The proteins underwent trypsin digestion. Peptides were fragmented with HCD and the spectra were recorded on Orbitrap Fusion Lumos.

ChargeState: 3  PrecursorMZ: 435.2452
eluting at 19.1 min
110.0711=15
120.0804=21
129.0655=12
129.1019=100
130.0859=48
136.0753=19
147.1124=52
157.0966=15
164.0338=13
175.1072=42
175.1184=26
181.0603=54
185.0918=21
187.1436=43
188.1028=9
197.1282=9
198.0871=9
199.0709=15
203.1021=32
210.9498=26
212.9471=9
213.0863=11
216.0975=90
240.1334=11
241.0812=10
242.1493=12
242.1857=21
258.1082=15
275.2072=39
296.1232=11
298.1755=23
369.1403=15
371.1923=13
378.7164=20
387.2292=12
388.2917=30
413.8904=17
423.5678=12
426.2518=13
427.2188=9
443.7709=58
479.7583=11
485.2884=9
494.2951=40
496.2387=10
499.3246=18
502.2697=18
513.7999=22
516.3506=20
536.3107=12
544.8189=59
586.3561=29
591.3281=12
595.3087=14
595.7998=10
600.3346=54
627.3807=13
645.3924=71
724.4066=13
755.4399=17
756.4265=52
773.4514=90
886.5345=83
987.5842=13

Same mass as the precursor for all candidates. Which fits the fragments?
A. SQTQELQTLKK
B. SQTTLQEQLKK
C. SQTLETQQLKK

The answer is B, SQTTLQEQLKK.

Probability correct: 99%
Fragment assignments: {"y1-H2O": 129.10, "b2": 216.10, "y6": 773.45, "y7": 886.53, "y5": 645.39, "y9²⁺": 544.82, "y7²⁺": 443.77, "y10-NH3²⁺": 600.33, "y6-NH3": 756.43, "y1": 147.11, "y1-NH3": 130.09, "int. TT-CO": 175.11, "y8²⁺": 494.30, "y2": 275.21, "int. TT": 203.10, "y3": 388.29, "int. LK": 242.19, "int. TT-H2O": 185.09, "y4": 516.35, "y6-NH3²⁺": 378.72, "y4-NH3": 499.32, "y6-H2O": 755.44, "int. QE": 258.11, "b2-NH3": 199.07, "int. LQE": 371.19, "y5-H2O": 627.38, "y8": 987.58, "int. LQ": 242.15, "y6²⁺": 387.23, "y9-NH3²⁺": 536.31, "b2-H2O": 198.09, "y8-H2O²⁺": 485.29, "a2": 188.10}